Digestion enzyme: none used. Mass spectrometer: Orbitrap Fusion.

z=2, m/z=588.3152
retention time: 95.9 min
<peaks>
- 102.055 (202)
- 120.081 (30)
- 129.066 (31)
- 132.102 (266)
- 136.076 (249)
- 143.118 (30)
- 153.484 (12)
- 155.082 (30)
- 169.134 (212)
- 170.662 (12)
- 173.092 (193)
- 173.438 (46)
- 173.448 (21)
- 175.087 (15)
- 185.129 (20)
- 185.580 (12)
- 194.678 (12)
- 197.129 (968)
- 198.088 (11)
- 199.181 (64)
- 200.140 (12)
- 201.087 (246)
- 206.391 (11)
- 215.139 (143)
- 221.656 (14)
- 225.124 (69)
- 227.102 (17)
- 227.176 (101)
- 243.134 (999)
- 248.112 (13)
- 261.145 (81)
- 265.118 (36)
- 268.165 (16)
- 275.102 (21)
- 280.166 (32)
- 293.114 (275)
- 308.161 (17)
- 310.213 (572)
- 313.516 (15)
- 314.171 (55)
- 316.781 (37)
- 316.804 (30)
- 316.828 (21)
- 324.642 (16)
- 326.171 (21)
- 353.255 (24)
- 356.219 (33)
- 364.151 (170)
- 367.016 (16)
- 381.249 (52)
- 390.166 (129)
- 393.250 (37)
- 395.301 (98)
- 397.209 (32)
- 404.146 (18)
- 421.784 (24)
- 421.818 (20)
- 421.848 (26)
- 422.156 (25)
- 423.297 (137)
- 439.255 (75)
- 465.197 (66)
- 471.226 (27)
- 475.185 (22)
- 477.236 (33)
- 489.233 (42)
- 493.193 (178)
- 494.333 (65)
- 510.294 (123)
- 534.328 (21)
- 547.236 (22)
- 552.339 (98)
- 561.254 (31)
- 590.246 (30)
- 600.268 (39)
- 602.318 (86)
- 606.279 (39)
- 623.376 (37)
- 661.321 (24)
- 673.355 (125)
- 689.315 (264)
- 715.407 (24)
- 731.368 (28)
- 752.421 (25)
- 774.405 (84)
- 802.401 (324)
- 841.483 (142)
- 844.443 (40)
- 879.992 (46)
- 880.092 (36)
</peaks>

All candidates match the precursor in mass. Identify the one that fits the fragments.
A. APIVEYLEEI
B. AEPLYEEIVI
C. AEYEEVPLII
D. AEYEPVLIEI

D, i.e. AEYEPVLIEI.

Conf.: 99%
Labelled peaks: y1 (132.102) | y2 (261.145) | b2 (201.087) | b3 (364.151) | b4 (493.193) | b5 (590.246) | b6 (689.315) | b7 (802.401) | y2-18 (243.134) | y3-18 (356.219) | b4-18 (475.185) | a2 (173.092) | a4 (465.197) | a6 (661.321) | a7 (774.405) | int. EPV-18 (308.161) | int. PVL (310.213) | int. EPV (326.171) | int. YEP (390.166) | int. EYE-18 (404.146) | int. EYE (422.156) | int. PVLI (423.297) | int. EPVL (439.255) | int. YEPV (489.233) | int. PVLIE (552.339) | immonium E (102.055) | immonium Y (136.076)